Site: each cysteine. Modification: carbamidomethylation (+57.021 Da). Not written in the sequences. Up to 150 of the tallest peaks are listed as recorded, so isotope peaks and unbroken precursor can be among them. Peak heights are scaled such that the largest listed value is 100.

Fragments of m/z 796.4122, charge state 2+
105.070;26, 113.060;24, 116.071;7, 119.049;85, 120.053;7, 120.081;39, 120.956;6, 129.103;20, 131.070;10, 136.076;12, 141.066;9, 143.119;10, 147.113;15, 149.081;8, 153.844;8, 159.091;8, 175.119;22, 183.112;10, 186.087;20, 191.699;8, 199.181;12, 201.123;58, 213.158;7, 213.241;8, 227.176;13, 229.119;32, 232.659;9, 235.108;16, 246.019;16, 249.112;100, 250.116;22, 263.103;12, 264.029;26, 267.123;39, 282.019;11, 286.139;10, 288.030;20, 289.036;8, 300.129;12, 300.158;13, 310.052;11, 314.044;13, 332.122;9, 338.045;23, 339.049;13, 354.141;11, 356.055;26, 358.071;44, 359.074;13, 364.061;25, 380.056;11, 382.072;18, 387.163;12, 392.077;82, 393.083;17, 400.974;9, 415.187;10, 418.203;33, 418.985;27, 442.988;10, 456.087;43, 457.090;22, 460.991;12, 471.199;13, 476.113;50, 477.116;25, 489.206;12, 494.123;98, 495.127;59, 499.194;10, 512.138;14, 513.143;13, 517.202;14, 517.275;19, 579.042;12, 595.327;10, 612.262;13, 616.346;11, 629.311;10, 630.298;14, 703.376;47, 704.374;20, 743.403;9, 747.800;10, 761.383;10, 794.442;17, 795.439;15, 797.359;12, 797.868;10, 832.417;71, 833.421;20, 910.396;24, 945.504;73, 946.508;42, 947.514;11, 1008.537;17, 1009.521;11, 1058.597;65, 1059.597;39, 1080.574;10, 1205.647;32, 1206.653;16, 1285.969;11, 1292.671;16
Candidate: GGANSFLLESVVGGER 0.99
Modified residues: none
Formula: C68H110N20O24
Backbone bonds with an ion: 11 of 15
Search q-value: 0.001
Protein's organism: Burkholderia thailandensis
Neutral mass: 1590.810 Da
Explained peaks:
  120.081 F immonium
  175.119 y1
  186.087 b3
  300.129 b4
  387.163 b5
  418.203 y4
  517.202 b6-NH3
  517.275 y5
  616.346 y6
  629.311 b7-H2O
  630.298 b7-NH3
  703.376 y7
  704.374 y7 iso1
  832.417 y8
  833.421 y8 iso1
  945.504 y9
  946.508 y9 iso1
  947.514 y9 iso2
  1058.597 y10
  1059.597 y10 iso1
  1205.647 y11
  1206.653 y11 iso1
  1292.671 y12

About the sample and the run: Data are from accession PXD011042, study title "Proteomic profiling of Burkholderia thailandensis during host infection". Organisms in this study: Homo sapiens and Burkholderia thailandensis. Recorded for this sample: extract: total lysate (input); fraction: gel band 10. The sample was digested using trypsin. The mass spectrometer was Q Exactive.